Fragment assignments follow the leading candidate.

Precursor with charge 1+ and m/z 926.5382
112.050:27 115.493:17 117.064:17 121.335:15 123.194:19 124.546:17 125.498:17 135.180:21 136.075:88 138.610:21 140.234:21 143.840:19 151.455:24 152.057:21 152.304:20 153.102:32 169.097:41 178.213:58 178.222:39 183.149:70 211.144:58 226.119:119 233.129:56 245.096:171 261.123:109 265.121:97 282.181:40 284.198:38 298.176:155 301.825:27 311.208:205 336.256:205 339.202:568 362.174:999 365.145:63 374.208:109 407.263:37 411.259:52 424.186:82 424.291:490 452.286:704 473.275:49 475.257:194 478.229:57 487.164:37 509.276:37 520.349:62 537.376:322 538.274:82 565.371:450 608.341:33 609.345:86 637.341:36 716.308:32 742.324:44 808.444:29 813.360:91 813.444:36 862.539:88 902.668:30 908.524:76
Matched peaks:
| m/z | ion |
|---|---|
| 169.10 | internal PA |
| 183.15 | a2 |
| 211.14 | b2 |
| 226.12 | internal PAG |
| 245.10 | internal PM(ox) |
| 265.12 | y2 |
| 282.18 | b3 |
| 284.20 | internal GIL |
| 298.18 | y3-64 |
| 311.21 | a4 |
| 339.20 | b4 |
| 362.17 | y3 |
| 411.26 | y4-64 |
| 424.29 | a5 |
| 452.29 | b5 |
| 475.26 | y4 |
| 537.38 | a6 |
| 565.37 | b6 |
| 862.54 | prec-64 |
| 908.52 | prec-18 |
Call: LPAGILPM(ox)V (99%)
Chemical formula: C43H75N9O11S
Mass error: +0.3 ppm
Taxon: Homo sapiens

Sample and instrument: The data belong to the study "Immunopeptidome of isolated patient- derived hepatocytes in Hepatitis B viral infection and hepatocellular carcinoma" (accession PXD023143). Taxon: Homo sapiens. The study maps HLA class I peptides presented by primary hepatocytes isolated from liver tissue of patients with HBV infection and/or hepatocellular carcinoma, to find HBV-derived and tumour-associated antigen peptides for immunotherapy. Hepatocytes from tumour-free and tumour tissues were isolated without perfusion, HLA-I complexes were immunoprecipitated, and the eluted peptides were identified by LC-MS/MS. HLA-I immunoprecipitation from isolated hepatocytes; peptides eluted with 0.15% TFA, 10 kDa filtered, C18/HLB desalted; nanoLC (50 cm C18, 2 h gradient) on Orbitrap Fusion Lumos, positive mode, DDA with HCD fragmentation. Sample conditions: extract: HLA-I bound peptides (immunoprecipitation). Which protease was used? None; the peptides were measured undigested. Mass spectrometer: Orbitrap Fusion Lumos. Fragmentation method: HCD.